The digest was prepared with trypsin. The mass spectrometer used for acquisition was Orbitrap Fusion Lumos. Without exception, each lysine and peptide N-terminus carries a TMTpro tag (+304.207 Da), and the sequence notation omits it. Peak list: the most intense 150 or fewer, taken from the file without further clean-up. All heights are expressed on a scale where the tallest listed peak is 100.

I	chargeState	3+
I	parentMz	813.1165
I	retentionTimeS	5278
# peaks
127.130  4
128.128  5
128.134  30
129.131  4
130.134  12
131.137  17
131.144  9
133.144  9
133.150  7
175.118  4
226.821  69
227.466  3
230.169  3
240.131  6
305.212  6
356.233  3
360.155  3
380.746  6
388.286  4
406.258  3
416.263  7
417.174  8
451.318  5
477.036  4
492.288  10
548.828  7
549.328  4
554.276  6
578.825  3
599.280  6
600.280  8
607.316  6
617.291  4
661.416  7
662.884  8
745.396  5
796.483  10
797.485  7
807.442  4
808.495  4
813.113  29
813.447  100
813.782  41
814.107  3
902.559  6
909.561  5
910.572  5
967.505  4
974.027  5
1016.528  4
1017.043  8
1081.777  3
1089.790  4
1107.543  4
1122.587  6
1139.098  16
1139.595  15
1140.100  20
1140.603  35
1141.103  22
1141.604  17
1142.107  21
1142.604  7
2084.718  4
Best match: TVGVVAALLSDTQRDDFVAR
How sure: 90%
Close rivals: none
Modifications: only the fixed ones
Calculated mass: 2436.3297 Da
Error: -0.8 ppm
Cleavages seen: 7 of 19
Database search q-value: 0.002
Precursor neutral mass: 2436.328 Da
Peak labels: 127.13 is tag reporter, 128.13 is tag reporter, 128.13 is tag reporter, 129.13 is tag reporter, 130.13 is tag reporter, 131.14 is tag reporter, 131.14 is tag reporter, 133.14 is tag reporter, 133.15 is tag reporter, 175.12 is y1, 305.21 is intact tag, 406.26 is b1, 492.29 is y4, 554.28 is y9++, 607.32 is y5, 661.42 is b4, 807.44 is p-NH3+++, 813.11 is p+++, 902.56 is b7, 1016.53 is y19++, 1107.54 is y9